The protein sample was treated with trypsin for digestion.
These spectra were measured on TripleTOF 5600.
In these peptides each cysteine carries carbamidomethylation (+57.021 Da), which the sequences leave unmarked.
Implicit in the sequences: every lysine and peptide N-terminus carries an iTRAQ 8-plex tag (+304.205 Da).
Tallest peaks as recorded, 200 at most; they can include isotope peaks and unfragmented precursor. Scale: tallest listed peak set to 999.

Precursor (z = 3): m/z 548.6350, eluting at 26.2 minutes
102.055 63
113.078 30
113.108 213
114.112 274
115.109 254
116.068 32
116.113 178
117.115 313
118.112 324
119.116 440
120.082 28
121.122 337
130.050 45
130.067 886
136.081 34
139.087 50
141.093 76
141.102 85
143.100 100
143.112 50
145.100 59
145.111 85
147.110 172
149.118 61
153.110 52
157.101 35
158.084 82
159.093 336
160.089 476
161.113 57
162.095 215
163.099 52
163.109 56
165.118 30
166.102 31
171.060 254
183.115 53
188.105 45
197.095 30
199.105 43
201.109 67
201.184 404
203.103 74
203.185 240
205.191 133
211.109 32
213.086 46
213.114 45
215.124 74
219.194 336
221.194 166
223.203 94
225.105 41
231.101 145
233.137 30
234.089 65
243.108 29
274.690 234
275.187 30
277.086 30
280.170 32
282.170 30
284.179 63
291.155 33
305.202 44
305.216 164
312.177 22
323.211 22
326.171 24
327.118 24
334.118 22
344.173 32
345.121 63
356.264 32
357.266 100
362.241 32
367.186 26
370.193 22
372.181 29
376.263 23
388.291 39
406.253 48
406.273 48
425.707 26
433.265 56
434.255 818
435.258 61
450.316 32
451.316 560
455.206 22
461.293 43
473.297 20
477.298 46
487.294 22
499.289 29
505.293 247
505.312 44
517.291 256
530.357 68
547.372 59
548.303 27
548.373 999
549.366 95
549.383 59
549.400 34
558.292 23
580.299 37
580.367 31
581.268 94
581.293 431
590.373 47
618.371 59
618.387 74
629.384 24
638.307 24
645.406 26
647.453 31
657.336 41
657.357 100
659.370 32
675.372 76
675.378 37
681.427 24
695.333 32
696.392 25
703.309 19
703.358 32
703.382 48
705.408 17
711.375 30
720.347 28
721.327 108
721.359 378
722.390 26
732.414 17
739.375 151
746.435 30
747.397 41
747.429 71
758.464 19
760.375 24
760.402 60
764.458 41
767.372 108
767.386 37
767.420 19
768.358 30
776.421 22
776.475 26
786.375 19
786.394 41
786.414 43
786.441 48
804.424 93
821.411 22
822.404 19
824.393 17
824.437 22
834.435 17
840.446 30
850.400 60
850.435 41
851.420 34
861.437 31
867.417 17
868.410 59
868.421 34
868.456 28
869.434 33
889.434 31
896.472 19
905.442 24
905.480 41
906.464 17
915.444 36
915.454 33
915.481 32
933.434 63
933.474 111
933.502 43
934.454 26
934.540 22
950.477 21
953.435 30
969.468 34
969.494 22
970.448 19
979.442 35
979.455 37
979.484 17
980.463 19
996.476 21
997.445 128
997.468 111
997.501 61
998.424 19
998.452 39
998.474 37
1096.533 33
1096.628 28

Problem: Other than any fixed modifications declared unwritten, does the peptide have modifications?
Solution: Yes. On the peptide: oxidation on M2.

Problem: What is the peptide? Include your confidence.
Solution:
* EM[+15.9949]WTEVPK: 0.99

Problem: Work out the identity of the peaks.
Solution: Imm-E (102.055), tag reporter (113.108), tag reporter (114.112), tag reporter (115.109), tag reporter (116.113), tag reporter (117.115), tag reporter (118.112), tag reporter (119.116), tag reporter (121.122), Imm-W (159.093), y2++ (274.690), cleaved tag (305.216), EVP internal (326.171), b1 (434.255), b1 iso1 (435.258), y1 (451.316), b2-CH4SO (517.291), b2 (581.293), a3 (739.375), b3 (767.372), b4-CH4SO (804.424), b4 (868.421), a5 (969.468), b5-H2O (979.455), b5-H2O iso1 (980.463), b5 (997.468), b6 (1096.533)